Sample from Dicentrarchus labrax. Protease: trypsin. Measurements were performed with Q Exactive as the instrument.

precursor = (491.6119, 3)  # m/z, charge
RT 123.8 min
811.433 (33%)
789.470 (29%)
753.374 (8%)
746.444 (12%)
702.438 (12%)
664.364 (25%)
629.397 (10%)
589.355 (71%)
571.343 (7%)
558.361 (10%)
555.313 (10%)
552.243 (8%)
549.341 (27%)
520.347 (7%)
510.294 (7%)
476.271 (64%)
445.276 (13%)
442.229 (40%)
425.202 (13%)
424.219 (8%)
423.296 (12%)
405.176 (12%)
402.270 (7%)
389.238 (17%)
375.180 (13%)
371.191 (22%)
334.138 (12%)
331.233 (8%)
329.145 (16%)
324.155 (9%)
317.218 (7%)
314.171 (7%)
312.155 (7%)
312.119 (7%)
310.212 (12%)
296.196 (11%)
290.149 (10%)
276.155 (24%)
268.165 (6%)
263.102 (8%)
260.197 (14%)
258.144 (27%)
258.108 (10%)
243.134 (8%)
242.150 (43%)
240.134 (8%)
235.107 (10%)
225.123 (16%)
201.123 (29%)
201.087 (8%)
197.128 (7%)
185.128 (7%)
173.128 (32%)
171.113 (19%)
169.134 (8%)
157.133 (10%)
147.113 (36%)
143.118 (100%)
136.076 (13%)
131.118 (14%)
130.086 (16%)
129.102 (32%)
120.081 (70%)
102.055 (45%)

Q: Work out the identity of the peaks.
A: 147.11 y1; 276.16 y2; 389.24 y3; 476.27 y4; 589.36 y5; 702.44 y6; 789.47 y7; 242.15 b2; 371.19 b3; 442.23 b4; 555.31 b5; 129.10 y1-H2O; 130.09 y1-NH3; 258.14 y2-H2O; 571.34 y5-H2O; 225.12 b2-NH3; 424.22 b4-H2O; 425.20 b4-NH3; 753.37 b7-H2O; 314.17 internal EAI; 329.15 internal QEA; 102.06 Imm-E

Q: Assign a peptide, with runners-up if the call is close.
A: LQEAIESLLSLEK
Probability correct: 0.99

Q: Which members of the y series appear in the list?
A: y1, y2, y3, y4, y5, y6 and y7.